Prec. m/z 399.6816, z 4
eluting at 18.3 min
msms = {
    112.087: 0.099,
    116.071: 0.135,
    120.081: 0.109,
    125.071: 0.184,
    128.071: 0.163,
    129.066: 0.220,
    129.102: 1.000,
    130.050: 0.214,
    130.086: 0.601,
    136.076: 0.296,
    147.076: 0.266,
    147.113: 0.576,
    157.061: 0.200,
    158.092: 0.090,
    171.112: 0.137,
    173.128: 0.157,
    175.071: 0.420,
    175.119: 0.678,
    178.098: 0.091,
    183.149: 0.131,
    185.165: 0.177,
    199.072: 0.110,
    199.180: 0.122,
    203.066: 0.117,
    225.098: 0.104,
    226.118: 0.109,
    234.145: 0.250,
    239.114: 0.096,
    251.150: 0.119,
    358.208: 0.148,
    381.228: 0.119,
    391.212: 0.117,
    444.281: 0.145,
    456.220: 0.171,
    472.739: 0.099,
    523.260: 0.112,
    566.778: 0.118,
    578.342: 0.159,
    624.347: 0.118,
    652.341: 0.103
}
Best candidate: DSSSSSTNDHQFKR
Probability: 0.99
Monoisotopic mass: 1594.6972 Da | Mass error: +0.1 ppm | Intensity explained: 26% | Bond coverage: 7 of 13 | Protein match: Uncharacterized protein YGR237C (YGR237C, P50089) | Species: Saccharomyces cerevisiae | Stretches of unproven order: D1-S2, N8-D9, Q11-K13
Ions assigned:
mz,ion
175.119,y1
175.071,a2
578.342,y4
358.208,y5^2
566.778,y9^2
203.066,b2
523.260,y8^2
120.081,immonium F
112.087,immonium R-17
472.739,y7^2
158.092,y1-17

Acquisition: In terms of species, the sample is from Saccharomyces cerevisiae. Recorded for this sample: material: purified Dot1p protein (gel band). Digestion: trypsin. Analysis was carried out on Q Exactive HF.